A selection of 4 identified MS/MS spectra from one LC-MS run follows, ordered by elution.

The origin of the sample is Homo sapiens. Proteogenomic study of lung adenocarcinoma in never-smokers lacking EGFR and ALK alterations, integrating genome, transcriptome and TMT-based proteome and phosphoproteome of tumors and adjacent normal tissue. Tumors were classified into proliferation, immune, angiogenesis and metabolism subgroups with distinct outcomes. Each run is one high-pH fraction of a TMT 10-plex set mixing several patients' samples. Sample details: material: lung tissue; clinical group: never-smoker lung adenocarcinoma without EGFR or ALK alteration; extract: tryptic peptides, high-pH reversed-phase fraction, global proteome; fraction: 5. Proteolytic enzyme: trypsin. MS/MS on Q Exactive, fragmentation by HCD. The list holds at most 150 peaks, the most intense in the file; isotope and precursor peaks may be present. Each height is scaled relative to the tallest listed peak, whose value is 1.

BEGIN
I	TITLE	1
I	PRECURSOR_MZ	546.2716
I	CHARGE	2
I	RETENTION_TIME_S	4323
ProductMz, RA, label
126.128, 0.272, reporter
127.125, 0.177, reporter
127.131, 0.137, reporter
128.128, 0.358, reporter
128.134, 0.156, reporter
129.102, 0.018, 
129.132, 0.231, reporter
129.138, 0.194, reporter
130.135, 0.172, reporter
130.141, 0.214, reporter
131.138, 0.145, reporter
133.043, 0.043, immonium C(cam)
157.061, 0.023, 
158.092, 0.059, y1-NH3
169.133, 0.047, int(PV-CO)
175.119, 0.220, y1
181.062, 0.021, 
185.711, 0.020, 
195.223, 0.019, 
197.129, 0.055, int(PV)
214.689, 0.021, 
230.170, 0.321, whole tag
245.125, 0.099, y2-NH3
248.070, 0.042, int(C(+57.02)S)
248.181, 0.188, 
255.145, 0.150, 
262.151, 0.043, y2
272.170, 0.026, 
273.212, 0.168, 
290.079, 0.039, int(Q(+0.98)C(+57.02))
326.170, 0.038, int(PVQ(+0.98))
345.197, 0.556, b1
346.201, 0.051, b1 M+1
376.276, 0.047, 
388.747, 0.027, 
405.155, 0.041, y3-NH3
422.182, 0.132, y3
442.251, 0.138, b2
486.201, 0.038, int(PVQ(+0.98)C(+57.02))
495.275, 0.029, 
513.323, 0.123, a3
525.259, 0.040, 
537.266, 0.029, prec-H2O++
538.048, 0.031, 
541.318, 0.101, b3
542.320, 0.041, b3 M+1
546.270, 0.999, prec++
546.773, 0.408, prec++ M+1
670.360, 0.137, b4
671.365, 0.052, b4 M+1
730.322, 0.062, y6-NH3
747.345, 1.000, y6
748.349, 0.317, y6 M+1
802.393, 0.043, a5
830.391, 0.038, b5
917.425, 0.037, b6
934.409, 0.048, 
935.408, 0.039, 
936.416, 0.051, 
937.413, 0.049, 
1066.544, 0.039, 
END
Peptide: (+229.16)-DPVQ(+0.98)C(+57.02)SR - 0.99
Mass error: +0.6 ppm; Share of listed intensity explained: 88%; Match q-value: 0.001; Measured neutral mass: 1090.529 Da

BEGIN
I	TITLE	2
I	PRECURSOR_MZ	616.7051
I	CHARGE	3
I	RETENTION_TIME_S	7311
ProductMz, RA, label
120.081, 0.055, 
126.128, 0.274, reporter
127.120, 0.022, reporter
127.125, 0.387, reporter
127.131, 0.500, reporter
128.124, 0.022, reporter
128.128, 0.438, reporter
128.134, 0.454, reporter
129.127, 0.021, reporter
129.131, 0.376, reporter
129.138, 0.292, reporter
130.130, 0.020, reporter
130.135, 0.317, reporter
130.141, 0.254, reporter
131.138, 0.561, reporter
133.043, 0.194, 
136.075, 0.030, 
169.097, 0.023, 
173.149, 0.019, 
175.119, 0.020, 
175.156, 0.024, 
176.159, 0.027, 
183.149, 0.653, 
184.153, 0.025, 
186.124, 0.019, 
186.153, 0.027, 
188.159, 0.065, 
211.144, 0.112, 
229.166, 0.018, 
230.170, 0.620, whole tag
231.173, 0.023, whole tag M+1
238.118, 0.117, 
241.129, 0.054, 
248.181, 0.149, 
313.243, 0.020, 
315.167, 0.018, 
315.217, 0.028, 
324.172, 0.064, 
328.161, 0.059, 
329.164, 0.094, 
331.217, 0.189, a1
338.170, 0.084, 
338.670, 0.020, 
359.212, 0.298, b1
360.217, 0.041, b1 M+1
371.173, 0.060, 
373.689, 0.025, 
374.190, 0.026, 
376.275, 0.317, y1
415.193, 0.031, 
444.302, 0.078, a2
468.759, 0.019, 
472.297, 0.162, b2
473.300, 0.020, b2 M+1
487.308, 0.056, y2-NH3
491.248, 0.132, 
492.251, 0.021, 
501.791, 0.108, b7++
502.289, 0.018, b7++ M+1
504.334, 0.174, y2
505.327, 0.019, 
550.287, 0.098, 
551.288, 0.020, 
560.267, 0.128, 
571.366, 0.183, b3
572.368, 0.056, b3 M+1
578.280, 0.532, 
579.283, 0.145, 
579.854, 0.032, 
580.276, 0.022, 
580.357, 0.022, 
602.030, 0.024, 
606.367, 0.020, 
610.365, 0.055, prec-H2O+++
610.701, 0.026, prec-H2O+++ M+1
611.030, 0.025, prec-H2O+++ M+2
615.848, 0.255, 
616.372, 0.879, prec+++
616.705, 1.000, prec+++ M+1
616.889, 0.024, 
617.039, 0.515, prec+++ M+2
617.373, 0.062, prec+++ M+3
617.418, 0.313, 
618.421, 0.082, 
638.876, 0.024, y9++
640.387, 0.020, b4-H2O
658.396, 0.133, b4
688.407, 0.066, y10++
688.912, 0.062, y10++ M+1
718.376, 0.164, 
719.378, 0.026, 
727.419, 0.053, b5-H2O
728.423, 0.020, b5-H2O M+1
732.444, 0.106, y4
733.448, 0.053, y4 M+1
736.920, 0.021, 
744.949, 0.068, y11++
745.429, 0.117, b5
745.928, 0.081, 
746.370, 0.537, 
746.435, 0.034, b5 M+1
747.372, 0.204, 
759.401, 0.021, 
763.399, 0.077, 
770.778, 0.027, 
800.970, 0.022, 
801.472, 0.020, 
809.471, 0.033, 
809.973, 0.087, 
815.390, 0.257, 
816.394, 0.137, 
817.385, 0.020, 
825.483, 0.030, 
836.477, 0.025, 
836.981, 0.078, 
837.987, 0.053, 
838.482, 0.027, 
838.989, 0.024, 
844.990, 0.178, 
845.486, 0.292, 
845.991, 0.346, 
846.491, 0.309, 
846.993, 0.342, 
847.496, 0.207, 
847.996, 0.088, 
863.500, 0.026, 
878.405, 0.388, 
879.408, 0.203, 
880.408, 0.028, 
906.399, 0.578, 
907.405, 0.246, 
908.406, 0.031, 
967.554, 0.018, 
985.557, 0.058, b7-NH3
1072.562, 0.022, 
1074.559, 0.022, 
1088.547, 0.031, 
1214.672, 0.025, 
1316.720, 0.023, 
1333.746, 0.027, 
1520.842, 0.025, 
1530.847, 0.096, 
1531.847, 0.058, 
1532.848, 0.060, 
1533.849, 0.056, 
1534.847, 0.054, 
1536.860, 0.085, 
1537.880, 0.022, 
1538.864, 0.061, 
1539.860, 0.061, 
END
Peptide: (+229.16)-EIVSSTRLDLQK(+229.16) with an M+1 precursor - 0.99
Share of listed intensity explained: 49%; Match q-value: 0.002; Measured neutral mass: 1847.093 Da (M+1 peak)

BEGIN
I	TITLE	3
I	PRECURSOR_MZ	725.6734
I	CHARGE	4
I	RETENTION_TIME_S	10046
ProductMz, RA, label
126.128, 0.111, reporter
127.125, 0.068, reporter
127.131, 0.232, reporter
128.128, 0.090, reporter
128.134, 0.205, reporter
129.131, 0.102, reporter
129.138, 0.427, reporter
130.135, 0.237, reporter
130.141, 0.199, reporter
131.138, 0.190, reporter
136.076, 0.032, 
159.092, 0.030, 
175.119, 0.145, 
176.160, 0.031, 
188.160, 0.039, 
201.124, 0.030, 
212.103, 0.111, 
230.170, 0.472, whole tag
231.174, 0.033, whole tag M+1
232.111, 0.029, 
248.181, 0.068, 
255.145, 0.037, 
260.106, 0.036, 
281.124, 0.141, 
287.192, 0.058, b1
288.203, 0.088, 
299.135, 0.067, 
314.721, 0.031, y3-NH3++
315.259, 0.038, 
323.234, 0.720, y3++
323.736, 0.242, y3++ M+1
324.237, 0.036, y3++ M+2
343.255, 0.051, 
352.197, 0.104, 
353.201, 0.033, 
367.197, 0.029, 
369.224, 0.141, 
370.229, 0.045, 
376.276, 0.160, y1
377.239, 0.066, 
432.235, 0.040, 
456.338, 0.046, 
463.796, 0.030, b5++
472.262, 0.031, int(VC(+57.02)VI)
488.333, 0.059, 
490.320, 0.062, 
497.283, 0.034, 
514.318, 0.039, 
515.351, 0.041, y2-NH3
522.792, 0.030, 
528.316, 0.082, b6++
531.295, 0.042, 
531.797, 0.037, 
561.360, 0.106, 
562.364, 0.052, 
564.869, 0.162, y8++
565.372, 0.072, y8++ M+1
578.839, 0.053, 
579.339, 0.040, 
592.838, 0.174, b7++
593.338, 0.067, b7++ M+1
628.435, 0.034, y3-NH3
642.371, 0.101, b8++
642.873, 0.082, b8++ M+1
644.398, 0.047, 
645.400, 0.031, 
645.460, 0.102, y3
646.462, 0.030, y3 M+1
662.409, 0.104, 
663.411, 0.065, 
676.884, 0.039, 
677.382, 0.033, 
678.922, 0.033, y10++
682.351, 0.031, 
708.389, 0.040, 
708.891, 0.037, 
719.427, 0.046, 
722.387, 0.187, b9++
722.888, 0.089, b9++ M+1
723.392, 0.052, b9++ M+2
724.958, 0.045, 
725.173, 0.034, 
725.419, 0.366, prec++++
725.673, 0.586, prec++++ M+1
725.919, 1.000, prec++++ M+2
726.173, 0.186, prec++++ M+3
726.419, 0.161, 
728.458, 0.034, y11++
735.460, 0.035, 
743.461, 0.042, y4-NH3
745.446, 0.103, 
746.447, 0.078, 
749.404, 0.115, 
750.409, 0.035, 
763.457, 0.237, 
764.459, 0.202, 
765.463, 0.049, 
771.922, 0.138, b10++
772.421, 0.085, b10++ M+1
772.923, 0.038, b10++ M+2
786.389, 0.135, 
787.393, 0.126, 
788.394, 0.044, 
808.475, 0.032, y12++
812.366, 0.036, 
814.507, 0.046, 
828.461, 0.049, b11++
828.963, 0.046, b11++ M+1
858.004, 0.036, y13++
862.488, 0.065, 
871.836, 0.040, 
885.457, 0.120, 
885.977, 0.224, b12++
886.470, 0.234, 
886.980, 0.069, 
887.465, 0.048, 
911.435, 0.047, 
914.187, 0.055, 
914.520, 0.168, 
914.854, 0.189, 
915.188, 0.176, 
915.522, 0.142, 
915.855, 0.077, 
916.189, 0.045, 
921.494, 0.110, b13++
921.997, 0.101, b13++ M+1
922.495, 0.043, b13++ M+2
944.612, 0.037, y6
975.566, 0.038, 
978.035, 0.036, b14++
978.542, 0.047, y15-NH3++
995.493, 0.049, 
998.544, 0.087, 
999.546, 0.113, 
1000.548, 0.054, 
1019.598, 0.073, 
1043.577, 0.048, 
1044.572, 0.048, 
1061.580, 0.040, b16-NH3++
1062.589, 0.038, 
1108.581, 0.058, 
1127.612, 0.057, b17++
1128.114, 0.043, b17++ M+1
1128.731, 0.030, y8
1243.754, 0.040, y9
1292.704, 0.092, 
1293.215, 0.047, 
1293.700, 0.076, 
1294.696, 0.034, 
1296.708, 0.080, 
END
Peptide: (+229.16)-GPGK(+229.16)QEEVC(+57.02)VIDALLADIRK(+229.16) with an M+1 precursor - 0.99
Share of listed intensity explained: 57%; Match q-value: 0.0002; Measured neutral mass: 2898.664 Da (M+1 peak)

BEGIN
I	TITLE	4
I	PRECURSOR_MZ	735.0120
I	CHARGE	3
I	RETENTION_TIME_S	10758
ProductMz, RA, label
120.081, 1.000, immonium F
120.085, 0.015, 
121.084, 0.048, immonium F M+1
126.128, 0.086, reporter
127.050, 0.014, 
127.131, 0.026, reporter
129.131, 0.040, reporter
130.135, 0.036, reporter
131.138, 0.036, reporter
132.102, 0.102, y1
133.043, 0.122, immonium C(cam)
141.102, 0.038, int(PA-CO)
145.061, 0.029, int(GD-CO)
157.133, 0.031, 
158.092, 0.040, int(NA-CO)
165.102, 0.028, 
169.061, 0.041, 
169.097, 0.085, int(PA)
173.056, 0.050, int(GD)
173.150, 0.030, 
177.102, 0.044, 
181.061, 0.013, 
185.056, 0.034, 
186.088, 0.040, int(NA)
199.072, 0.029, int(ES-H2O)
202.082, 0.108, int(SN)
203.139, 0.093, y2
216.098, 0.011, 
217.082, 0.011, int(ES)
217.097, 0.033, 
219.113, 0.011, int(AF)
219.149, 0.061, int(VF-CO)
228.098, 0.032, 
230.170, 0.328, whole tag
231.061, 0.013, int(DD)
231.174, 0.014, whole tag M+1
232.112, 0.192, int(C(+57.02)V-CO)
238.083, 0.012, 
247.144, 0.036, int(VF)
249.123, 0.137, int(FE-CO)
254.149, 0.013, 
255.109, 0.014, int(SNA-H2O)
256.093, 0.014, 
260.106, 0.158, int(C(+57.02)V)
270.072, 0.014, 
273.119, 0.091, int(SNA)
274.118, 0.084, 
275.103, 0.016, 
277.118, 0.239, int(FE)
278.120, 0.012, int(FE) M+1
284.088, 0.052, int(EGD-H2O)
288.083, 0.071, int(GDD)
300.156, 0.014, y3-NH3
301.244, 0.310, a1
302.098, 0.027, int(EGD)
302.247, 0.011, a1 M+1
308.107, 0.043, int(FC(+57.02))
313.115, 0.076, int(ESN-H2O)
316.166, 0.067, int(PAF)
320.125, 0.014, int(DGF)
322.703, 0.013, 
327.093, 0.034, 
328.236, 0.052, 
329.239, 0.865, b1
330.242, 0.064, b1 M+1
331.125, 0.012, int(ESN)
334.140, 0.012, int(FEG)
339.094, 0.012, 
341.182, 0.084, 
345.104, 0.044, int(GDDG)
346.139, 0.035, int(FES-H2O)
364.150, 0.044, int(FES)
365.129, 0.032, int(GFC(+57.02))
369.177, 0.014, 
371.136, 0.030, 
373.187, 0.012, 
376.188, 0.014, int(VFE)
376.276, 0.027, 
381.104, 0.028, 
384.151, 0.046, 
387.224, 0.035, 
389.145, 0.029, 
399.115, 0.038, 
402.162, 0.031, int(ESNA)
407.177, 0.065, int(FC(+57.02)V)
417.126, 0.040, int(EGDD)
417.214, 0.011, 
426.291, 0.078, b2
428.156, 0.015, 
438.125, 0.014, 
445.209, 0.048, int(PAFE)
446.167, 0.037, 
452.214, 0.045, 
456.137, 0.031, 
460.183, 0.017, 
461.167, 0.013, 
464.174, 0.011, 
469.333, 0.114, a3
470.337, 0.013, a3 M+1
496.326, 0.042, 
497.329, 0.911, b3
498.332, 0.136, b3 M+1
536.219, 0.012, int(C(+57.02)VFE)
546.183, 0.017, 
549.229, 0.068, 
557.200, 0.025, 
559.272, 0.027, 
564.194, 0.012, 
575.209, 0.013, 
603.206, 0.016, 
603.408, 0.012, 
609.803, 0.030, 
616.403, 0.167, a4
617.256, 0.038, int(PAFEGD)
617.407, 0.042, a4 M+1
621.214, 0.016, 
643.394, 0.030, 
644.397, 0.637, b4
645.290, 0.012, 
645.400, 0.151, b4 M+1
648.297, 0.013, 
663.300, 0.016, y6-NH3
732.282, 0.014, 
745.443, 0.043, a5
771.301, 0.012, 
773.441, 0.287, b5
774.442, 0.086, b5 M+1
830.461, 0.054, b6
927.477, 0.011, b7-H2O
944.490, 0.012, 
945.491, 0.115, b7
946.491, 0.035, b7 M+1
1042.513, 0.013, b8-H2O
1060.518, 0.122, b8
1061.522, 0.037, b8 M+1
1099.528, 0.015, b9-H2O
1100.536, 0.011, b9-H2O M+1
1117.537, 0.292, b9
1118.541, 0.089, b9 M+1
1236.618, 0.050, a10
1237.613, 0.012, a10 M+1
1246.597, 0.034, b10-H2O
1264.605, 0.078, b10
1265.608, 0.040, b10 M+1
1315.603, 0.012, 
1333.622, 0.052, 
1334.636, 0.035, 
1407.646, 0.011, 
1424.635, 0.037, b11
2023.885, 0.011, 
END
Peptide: (+229.16)-VPAFEGDDGFC(+57.02)VFESNAI - 0.99
Mass error: -0.0 ppm; Share of listed intensity explained: 85%; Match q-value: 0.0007; Measured neutral mass: 2202.014 Da